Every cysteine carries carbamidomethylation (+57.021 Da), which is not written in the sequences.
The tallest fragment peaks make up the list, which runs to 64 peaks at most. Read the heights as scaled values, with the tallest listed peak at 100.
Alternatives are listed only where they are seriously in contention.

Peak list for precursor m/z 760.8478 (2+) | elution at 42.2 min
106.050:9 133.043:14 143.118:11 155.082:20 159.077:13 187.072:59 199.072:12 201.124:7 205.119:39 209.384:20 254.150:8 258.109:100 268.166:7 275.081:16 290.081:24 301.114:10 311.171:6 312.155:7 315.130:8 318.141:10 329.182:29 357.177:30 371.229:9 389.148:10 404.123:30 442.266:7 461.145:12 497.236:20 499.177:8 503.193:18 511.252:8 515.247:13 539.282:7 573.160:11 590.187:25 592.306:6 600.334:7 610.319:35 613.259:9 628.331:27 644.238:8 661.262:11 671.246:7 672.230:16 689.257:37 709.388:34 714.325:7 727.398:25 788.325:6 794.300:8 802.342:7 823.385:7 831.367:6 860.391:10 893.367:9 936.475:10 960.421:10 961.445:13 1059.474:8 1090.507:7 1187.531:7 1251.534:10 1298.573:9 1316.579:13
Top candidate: GEAVGTLVGENCEVS, 99%
Calculated monoisotopic mass: 1519.6824 Da
Precursor error: -0.9 ppm
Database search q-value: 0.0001
Species: Synechocystis sp.
Neutral mass: 1519.681 Da
Assigned peaks: 106.050 [y1], 133.043 [immonium C(cam)], 159.077 [a2], 187.072 [b2], 205.119 [y2], 258.109 [b3], 275.081 [NC internal], 290.081 [CE internal], 301.114 [GEN internal], 329.182 [a4], 357.177 [b4], 371.229 [VGTL internal], 389.148 [CEV internal], 404.123 [ENC internal], 461.145 [GENC internal], 497.236 [b6-H2O], 503.193 [NCEV internal], 515.247 [b6], 600.334 [a7], 610.319 [b7-H2O], 628.331 [b7], 709.388 [b8-H2O], 727.398 [b8], 794.300 [y7], 893.367 [y8], 1187.531 [b12], 1298.573 [b13-H2O], 1316.579 [b13]

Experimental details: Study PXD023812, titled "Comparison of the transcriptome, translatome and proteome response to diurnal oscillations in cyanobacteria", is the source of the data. The origin of the sample is Synechocystis sp. PCC 6803 substr. GT-I. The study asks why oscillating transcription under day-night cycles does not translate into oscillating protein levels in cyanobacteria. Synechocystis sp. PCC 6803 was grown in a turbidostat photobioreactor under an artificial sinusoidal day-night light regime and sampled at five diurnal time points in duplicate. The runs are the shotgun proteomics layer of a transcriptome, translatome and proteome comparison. Sample conditions: strain: PCC 6803 substrain GT-I; material: cells; medium: BG-11; setting: turbidostat photobioreactor, artificial day-night light regime, 7% CO2. Digestion of the proteins employed trypsin. Instrument = Q Exactive HF; fragmentation = HCD.